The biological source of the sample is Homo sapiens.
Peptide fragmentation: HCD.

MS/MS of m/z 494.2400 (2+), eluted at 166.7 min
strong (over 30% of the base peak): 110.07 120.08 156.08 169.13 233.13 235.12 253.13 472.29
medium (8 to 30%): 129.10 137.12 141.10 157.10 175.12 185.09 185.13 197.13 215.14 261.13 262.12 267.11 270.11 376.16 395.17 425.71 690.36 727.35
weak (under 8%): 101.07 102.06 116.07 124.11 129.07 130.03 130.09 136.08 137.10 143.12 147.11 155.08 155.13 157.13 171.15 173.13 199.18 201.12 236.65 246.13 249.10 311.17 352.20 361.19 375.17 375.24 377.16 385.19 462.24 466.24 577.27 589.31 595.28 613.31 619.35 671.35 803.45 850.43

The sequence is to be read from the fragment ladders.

From precursor m/z 494.2400 and charge 2+, the neutral mass comes to 986.465 Da.

y ladder, starting at 19.018 for water plus a proton, read from the C-terminus:
y1 156.08: +137.06 = H
y2 253.13: +97.05 = P
y3 352.20: +99.07 = V
y4 466.24: +114.04 = N
y5 613.31: +147.07 = F
y6 727.35: +114.04 = N
Beyond the last y ion, up to the whole peptide (MH+): 260.12 = tentatively L/I + M(+15.99), or P + Y, order unknown

b series, read from the N-terminus, beginning at a proton (1.007):
b2 261.13: +260.12 = tentatively L/I + M(+15.99), or P + Y, order unknown
b3 375.17: +114.04 = N

That gives (260.12 Da)NFNVPH; these steps do not settle the rest.

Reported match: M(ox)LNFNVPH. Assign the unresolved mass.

M(ox)L accounts for the 260.12 gap (calc. 260.119).
Total: 986.464 Da calculated, 986.465 Da from the precursor.

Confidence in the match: 0.99
Annotation:
| m/z | ion |
|---|---|
| 110.07 | immonium H |
| 120.08 | immonium F |
| 156.08 | y1 |
| 197.13 | b2-64 |
| 233.13 | a2 |
| 235.12 | y2-18 |
| 253.13 | y2 |
| 261.13 | b2 |
| 262.12 | int NF |
| 311.17 | b3-64 |
| 352.20 | y3 |
| 375.17 | b3 |
| 376.16 | int NFN |
| 462.24 | precursor-64^2+ |
| 466.24 | y4 |
| 613.31 | y5 |
| 671.35 | b6-64 |
| 727.35 | y6 |